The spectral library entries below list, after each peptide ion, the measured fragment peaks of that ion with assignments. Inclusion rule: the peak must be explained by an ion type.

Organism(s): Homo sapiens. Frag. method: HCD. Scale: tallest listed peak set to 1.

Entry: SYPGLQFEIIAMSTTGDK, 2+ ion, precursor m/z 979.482
129.102  0.03 y1-H2O,
130.086  0.02 y1-NH3,
136.076  0.04 Y immonium,
147.113  0.03 y1,
155.081  0.18 internal PG,
223.108  0.16 a2,
242.150  0.03 internal LQ,
251.101  0.03 b2,
262.139  0.02 y2,
268.165  0.15 internal PGL,
319.162  0.06 y3,
387.166  0.06 b4-H2O,
396.223  0.29 internal PGLQ,
405.177  0.04 b4,
420.208  0.07 y4,
490.266  0.04 a5,
500.251  0.04 b5-H2O,
518.261  0.05 b5,
521.254  0.06 y5,
543.292  0.08 internal PGLQF,
608.288  0.20 y6,
628.304  0.02 b6-H2O,
672.331  0.13 internal PGLQFE,
711.851  0.03 y13-H2O(2+),
739.326  0.19 y7,
768.395  0.02 y14-H2O(2+),
810.365  0.38 y8,
845.428  0.05 y16-H2O(2+),
845.924  0.06 y16-NH3(2+),
854.433  1.00 y16(2+),
923.449  0.35 y9,
935.970  0.02 y17(2+),
1036.532  0.20 y10,
1147.565  0.02 y11-H2O,
1165.576  0.27 y11,
1312.644  0.35 y12,
1422.684  0.03 y13-H2O,
1423.686  0.06 y13-NH3,
1440.702  0.16 y13,
1610.809  0.05 y15,
1707.847  0.05 y16
Probability correct: 0.99

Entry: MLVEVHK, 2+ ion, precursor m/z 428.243
110.072  0.12 H immonium,
129.103  0.06 y1-H2O,
130.087  0.06 y1-NH3,
147.113  0.05 y1,
185.165  0.02 internal LV-CO,
213.161  0.02 internal LV,
217.138  1.00 a2,
237.135  0.07 internal VH,
245.133  0.28 b2,
266.162  0.11 y2-H2O,
284.172  0.17 y2,
344.200  0.02 b3,
348.168  0.02 internal EVH-H2O,
365.230  0.01 y3-H2O,
366.180  0.06 internal EVH,
383.242  0.10 y3,
465.250  0.09 internal VEVH,
494.276  0.06 y4-H2O,
512.285  0.18 y4,
593.344  0.12 y5-H2O,
611.353  0.70 y5,
724.437  0.24 y6
Probability correct: 0.99

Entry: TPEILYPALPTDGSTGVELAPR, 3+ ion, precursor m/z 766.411
136.077  0.42 Y immonium,
171.114  0.31 a2,
175.120  0.32 y1,
199.109  0.38 b2,
272.174  0.62 y2,
314.137  0.35 internal PTD,
340.190  0.29 internal PEI,
343.211  0.42 y3,
441.236  0.32 b4,
456.295  0.35 y4,
554.324  0.48 b5,
585.339  0.61 y5,
650.336  1.00 y13(2+),
699.374  0.31 b6-H2O,
717.384  0.62 b6,
741.428  0.72 y7,
842.481  0.36 y8,
885.477  0.44 b8,
929.506  0.26 y9,
986.528  0.51 y10,
998.559  0.52 b9,
1101.555  0.50 y11,
1202.607  0.25 y12,
1203.610  0.29 y12 M+1,
1299.676  0.46 y13
Probability correct: 0.99

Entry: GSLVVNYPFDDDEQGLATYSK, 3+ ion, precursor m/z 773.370
120.081  0.11 F immonium,
129.102  0.12 y1-H2O,
136.076  0.13 Y immonium,
147.113  0.11 y1,
201.124  0.30 internal SL,
214.119  0.13 internal VN,
216.135  0.11 y2-H2O,
217.135  0.23 internal PF-CO,
234.146  0.45 y2,
240.135  0.67 b3-H2O,
245.129  0.11 internal PF,
258.146  0.34 b3,
329.220  0.27 a4,
339.205  0.11 b4-H2O,
357.214  0.47 b4,
360.158  0.19 internal PFD,
377.183  0.10 internal VNY,
397.209  0.42 y3,
428.289  0.06 a5,
438.272  0.18 b5-H2O,
456.287  0.20 b5,
475.183  0.19 internal PFDD,
498.258  0.60 y4,
551.283  0.06 y5-H2O,
553.305  0.17 b6-NH3,
569.296  0.84 y5,
590.208  0.20 internal PFDDD,
682.384  0.22 y6,
715.385  0.06 b7-H2O,
716.366  0.37 b7-NH3,
733.386  0.26 b7,
739.400  1.00 y7,
793.358  0.17 y14(2+),
793.857  0.23 y14(2+) M+1,
850.433  0.19 y8-NH3,
867.456  0.20 y8,
996.499  0.10 y9,
1341.576  0.12 y12
Probability correct: 0.99

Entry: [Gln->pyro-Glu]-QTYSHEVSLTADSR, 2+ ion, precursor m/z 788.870
110.072  0.16 H immonium,
136.077  0.16 Y immonium,
158.093  0.03 y1-NH3,
175.120  0.04 y1,
245.127  0.05 y2-NH3,
262.153  1.00 y2,
267.112  0.03 internal HE,
448.219  0.05 y4,
549.268  0.15 y5,
557.783  0.17 y10(2+),
572.251  0.16 a5,
582.235  0.07 b5-H2O,
600.246  0.23 b5,
662.354  0.05 y6,
701.294  0.12 a6,
729.288  0.47 b6,
731.372  0.04 y7-H2O,
749.383  0.57 y7,
779.863  0.21 prec-H2O(2+),
828.358  0.23 b7,
848.452  0.45 y8,
897.381  0.04 b8-H2O,
915.384  0.06 b8,
959.485  0.04 y9-H2O,
977.499  0.49 y9,
1010.464  0.05 b9-H2O,
1315.591  0.21 b12
Probability correct: 0.99